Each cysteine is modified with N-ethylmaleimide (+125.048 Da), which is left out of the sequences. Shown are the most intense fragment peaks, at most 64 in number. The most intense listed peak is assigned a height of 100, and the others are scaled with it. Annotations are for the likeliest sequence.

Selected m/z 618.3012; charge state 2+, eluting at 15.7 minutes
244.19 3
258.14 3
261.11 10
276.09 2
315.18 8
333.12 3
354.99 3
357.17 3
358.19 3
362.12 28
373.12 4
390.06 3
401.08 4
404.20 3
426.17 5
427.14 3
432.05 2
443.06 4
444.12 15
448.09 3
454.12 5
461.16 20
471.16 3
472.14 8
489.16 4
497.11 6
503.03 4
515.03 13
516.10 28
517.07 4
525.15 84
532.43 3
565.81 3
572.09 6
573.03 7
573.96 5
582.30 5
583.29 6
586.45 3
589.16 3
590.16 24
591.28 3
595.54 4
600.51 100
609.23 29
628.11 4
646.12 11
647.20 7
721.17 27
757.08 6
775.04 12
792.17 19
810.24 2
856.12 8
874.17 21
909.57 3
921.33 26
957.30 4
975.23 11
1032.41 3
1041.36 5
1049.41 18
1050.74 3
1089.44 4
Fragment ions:
y2 +NK: 261.11
y3 +T: 362.12
y4 +V: 461.16
y5 +E: 590.16
y6 +M: 721.17
y7 +A: 792.17
y8 +E: 921.33
y9 +Q: 1049.41
y9^2+: 525.15
b3 +SVQ: 315.18
b4 +E: 444.12
b5 +A: 515.03
b6 +M: 646.12
b7 +E: 775.04
b8 +V: 874.17
b9 +T: 975.23
b10 +N: 1089.44
y4-H2O: 443.06
y5-H2O: 572.09
y9-NH3: 1032.41
y9-H2O^2+: 516.10
b4-H2O: 426.17
b5-H2O: 497.11
b6-H2O: 628.11
b7-H2O: 757.08
b9-H2O: 957.30
parent-H2O^2+: 609.23
y5 M+1: 591.28
Candidates, best first:
* SVQEAMEVTNK (0.99)
Modifications: none
Matched intensity: 66%
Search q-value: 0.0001
Measured neutral mass: 1234.588 Da
Order not shown by the fragments: S1-V2

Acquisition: Proteolysis was carried out with trypsin. Measured on Orbitrap Fusion Lumos (CID). Fragment masses are of low resolution, good to about 0.5 m/z.